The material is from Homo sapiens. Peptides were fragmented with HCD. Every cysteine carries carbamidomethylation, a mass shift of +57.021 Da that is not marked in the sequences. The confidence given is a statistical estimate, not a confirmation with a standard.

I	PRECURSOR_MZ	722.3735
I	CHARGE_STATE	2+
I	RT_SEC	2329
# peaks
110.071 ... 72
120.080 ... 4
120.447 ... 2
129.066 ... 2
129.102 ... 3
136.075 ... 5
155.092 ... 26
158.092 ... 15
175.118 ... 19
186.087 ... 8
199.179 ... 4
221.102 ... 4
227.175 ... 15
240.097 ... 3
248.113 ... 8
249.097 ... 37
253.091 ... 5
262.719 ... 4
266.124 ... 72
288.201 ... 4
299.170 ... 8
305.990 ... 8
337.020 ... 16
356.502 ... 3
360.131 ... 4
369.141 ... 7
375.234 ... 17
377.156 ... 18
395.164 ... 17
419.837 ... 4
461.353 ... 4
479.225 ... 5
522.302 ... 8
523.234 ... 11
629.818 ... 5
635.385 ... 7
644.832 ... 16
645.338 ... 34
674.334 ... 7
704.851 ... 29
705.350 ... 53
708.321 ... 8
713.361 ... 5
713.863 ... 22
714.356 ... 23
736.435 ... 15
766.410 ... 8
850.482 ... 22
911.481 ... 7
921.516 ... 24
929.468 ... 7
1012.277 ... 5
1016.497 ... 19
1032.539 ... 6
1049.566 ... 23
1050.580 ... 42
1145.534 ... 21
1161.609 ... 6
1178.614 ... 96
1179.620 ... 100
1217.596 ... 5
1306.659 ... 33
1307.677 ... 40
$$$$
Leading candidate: HQEQANTIFSLR (confidence 90%)
Chemical formula: C62H98N20O20
Calculated mass: 1442.7266 Da
Error: +4.0 ppm
Backbone bonds with an ion: 11 of 11
Taxon: Homo sapiens
Neutral mass: 1442.732 Da
Order taken from the database: none
Peak identities:
H immonium	110.071
F immonium	120.080
y(1)-NH3	158.092
y(1)	175.118
int. AN	186.087
b(2)-H2O	248.113
b(2)-NH3	249.097
b(2)	266.124
y(2)	288.201
y(3)	375.234
b(3)-H2O	377.156
b(3)	395.164
y(4)	522.302
b(4)	523.234
y(5)	635.385
y(11)-H2O++	644.832
y(11)-NH3++	645.338
parent-H2O++	713.361
parent-NH3++	713.863
y(6)	736.435
y(7)	850.482
y(8)	921.516
y(9)-NH3	1032.539
y(9)	1049.566
y(10)-NH3	1161.609
y(10)	1178.614
y(10) iso1	1179.620
y(11)	1306.659